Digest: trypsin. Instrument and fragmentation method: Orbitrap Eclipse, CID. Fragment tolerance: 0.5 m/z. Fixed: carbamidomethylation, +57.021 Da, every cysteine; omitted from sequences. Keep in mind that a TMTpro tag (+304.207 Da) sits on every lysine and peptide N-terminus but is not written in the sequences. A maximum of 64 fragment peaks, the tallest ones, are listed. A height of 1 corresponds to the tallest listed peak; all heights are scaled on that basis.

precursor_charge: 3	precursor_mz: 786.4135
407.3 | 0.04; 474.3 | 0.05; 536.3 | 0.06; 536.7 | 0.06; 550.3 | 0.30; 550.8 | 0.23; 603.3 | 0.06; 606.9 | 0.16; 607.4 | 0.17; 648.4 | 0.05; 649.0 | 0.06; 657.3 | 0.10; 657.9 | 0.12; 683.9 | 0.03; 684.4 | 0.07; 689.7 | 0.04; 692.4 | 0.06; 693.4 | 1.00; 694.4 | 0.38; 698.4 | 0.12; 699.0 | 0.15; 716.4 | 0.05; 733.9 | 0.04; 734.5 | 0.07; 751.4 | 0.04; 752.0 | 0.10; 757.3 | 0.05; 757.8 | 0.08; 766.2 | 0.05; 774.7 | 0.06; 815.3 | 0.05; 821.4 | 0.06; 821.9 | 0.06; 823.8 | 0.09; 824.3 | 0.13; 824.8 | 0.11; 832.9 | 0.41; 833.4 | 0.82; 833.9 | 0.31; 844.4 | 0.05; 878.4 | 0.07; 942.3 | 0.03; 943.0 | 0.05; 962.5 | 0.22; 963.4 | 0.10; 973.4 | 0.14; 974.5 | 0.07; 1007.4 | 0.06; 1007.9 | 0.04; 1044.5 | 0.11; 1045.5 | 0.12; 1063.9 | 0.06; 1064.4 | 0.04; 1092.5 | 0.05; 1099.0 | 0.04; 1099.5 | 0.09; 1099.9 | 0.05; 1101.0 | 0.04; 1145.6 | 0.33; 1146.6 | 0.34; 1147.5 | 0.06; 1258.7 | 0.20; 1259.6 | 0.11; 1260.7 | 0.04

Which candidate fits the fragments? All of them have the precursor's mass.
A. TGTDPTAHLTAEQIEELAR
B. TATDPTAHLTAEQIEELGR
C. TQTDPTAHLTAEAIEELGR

Answer: B

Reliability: 99%
Fragment matches: y_4 (474.3); y_5 (603.3); y_6 (716.4); y_7 (844.4); y_8 (973.4); y_9 (1044.5); y_10 (1145.6); y_11 (1258.7); y_13^2+ (733.9); y_15^2+ (833.4); b_4 (693.4); b_7 (962.5); b_8 (1099.5); b_8^2+ (550.8); b_9^2+ (606.9); b_10^2+ (657.3); b_13^2+ (821.4); b_10-18^2+ (648.4); y_12^2+ or y_6-18 (698.4); b_4 isotope (694.4); b_7 isotope (963.4); y_8 isotope (974.5); y_11 isotope (1259.6)